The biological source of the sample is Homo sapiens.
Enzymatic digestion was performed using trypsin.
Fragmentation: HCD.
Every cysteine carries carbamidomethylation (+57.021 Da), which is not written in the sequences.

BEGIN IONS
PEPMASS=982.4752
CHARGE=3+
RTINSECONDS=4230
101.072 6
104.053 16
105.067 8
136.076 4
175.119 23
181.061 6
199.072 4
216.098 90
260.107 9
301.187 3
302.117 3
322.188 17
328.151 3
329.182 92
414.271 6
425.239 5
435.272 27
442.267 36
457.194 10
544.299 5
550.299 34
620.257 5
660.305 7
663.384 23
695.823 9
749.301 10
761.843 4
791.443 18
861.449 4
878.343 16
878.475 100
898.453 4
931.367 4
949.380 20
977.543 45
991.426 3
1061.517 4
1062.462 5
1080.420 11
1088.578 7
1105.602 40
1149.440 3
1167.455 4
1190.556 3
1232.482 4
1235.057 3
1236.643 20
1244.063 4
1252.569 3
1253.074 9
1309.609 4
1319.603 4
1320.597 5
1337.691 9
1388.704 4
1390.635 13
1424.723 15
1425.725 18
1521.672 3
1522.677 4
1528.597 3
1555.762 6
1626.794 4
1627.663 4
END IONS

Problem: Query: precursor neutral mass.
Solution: The expression (m/z − 1.00728) × 3 evaluates to 2944.404 Da.

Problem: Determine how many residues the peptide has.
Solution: Residues: 25.

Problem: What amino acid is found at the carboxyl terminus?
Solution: R, that is, arginine.

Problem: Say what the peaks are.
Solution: 175.119 y1 +R | 322.188 y2 +F | 435.272 y3 +L | 550.299 y4 +D | 663.384 y5 +L | 791.443 y6 +Q | 878.475 y7 +S | 977.543 y8 +V | 1105.602 y9 +Q | 1236.643 y10 +M | 1337.691 y11 +T | 1424.723 y12 +S | 1555.762 y13 +M | 1626.794 y14 +A | 1252.569 y21²⁺ | 216.098 b2 +SQ | 329.182 b3 +I | 442.267 b4 +L | 898.453 b8 | 1061.517 b9 +Y | 1190.556 b10 +E | 1319.603 b11 +E | 1390.635 b12 +A | 1521.672 b13 +M | 861.449 y7-NH3 | 1088.578 y9-NH3 | 544.299 y9-H2O²⁺ | 1244.063 y21-NH3²⁺ | 199.072 b2-NH3 | 425.239 b4-NH3 | 301.187 a3 | 414.271 a4 | 260.107 int(MQ) | 328.151 int(PTE) | 457.194 int(PTEE) | 620.257 int(PTEEY) | 749.301 int(PTEEYE) | 101.072 Imm-Q | 104.053 Imm-M | 136.076 Imm-Y | 1253.074 y21²⁺+i | 1320.597 b11+i | 1425.725 y12+i | 1522.677 b13+i

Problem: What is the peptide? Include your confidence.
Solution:
  SQILPTEEYEEAMSTMQVSQLDLFR (firm, 99%)

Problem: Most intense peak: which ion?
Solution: What appears at m/z 878.475 is y7, namely the last 7 residues (SQLDLFR), charge 1+.